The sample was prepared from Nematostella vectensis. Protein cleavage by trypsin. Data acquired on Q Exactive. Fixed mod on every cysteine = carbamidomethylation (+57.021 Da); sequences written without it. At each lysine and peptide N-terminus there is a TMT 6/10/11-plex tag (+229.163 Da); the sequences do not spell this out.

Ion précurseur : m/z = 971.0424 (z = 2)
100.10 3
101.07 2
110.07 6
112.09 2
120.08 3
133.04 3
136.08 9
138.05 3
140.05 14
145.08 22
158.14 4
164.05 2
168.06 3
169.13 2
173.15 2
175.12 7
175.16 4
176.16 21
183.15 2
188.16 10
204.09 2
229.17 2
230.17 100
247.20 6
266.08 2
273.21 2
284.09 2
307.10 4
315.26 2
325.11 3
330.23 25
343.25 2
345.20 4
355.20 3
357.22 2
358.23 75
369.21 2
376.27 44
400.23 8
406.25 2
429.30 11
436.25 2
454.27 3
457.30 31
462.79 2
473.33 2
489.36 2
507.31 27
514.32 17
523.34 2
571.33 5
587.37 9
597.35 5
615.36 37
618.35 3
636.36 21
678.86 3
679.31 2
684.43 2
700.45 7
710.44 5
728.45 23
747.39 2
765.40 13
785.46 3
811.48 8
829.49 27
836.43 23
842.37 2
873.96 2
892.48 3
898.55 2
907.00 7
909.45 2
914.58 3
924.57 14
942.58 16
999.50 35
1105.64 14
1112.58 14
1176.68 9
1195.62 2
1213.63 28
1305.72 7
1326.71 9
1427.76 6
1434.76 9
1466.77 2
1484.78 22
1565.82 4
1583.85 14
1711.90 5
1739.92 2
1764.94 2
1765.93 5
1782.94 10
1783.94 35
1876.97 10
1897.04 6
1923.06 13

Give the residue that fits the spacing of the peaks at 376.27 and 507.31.
Observed 131.04, residue mass 131.04, matched to methionine (M).

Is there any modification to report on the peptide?
The answer is no.

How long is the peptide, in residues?
The peptide is 13 residues long.

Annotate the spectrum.
376.27 y1 +K | 507.31 y2 +M | 636.36 y3 +E | 765.40 y4 +E | 836.43 y5 +A | 999.50 y6 +Y | 1112.58 y7 +I | 1213.63 y8 +T | 1326.71 y9 +I | 1427.76 y10 +T | 1484.78 y11 +G | 1583.85 y12 +V | 358.23 b1 +Q | 457.30 b2 +V | 514.32 b3 +G | 615.36 b4 +T | 728.45 b5 +I | 829.49 b6 +T | 942.58 b7 +I | 1105.64 b8 +Y | 1176.68 b9 +A | 1305.72 b10 +E | 1434.76 b11 +E | 618.35 y3-18 | 747.39 y4-18 | 1195.62 y8-18 | 1466.77 y11-18 | 597.35 b4-18 | 710.44 b5-18 | 811.48 b6-18 | 924.57 b7-18 | 330.23 a1 | 429.30 a2 | 587.37 a4 | 700.45 a5 | 914.58 a7 | 101.07 Q immonium | 136.08 Y immonium | 230.17 whole tag

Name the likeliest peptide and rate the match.
1. QVGTITIYAEEMK: firm, 99%

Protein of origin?
Copine-3 (NEMVEDRAFT_v1g168144, A7S9X6), residues 120 to 132.